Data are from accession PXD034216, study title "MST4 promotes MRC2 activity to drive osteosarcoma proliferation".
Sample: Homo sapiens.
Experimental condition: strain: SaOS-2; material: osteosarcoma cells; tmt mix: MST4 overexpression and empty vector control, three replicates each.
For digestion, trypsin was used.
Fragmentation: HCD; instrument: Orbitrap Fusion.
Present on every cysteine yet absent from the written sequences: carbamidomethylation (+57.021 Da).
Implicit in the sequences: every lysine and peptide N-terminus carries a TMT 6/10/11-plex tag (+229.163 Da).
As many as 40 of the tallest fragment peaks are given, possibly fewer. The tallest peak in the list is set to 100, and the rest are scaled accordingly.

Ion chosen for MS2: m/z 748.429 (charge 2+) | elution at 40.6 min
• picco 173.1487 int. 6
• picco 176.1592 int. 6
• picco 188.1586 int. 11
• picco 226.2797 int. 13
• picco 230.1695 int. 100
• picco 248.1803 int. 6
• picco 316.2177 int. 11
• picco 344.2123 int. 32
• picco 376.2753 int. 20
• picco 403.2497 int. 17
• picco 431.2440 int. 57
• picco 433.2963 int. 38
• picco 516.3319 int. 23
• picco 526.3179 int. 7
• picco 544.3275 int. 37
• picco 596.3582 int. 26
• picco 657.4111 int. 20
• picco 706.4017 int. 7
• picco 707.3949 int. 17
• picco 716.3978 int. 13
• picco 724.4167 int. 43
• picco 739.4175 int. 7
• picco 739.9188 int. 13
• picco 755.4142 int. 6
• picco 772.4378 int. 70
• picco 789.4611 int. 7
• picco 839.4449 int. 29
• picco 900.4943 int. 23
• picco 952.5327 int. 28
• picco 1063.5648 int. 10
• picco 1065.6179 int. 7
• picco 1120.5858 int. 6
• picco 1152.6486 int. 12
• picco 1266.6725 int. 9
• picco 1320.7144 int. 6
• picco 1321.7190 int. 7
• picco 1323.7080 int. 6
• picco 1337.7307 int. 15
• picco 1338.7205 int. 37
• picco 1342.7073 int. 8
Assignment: NSILDQYGK 99%
Formula: C61[13C]8H112N14[15N]2O20 | Calculated monoisotopic mass: 1494.8448 Da | Cleavages seen: 8 of 8 | Species: Homo sapiens | Precursor neutral mass: 1494.843 Da | Residues whose order the peaks leave open: none
Fragment annotation: whole tag (230.1695), b5+ (772.4378), b2+ (431.2440), y4+ (724.4167), y2+ (433.2963), b3+ (544.3275), b1+ (344.2123), y5+ (839.4449), y6+ (952.5327), y3+ (596.3582), b6+ (900.4943), a3+ (516.3319), b4+ (657.4111), y1+ (376.2753), a2+ (403.2497), y4-NH3+ (707.3949), precursor-NH3++ (739.9188), y8+ (1152.6486), a1+ (316.2177), b7+ (1063.5648), y4-H2O+ (706.4017), y7+ (1065.6179), b3-H2O+ (526.3179), precursor-H2O++ (739.4175), b5-NH3+ (755.4142), b8+ (1120.5858)